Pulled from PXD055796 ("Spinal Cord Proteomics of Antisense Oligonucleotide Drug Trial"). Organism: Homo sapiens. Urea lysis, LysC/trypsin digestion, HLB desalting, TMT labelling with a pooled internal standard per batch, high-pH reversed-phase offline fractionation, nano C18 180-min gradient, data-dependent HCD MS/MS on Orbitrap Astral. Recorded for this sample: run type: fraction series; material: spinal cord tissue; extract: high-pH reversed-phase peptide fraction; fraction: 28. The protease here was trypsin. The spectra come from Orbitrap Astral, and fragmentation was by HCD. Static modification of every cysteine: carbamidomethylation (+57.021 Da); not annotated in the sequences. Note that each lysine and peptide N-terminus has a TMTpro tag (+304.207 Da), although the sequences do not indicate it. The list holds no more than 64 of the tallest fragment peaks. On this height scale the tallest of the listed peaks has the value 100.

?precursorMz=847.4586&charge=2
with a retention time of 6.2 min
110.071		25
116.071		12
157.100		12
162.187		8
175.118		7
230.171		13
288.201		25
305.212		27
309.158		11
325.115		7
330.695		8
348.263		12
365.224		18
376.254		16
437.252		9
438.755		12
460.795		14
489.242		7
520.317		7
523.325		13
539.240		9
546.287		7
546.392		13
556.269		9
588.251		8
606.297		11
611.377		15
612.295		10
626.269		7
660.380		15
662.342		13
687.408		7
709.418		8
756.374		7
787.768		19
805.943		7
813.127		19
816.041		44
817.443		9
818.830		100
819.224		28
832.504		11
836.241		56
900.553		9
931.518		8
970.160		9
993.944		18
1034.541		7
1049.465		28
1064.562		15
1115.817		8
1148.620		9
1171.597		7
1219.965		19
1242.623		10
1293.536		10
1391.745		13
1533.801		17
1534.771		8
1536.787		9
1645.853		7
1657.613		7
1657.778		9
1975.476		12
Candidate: AFHPFIAGPYNR - 0.90
Modifications: only the fixed ones
Formula: C75[13C]7H117N19[15N]2O18
Mass error: -2.0 ppm
Share of listed intensity explained: 15%
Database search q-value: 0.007
Protein: Vigilin (HDLBP, Q00341)
Protein positions: 232-243
Neutral mass: 1692.903 Da
Stretches of unproven order: P4-A7, G8-N11
Peaks accounted for:
175.118: y1
606.297: y5
1034.541: y9
1171.597: y10
376.254: b1
523.325: b2
660.380: b3
348.263: a1
110.071: immonium H
305.212: cleaved tag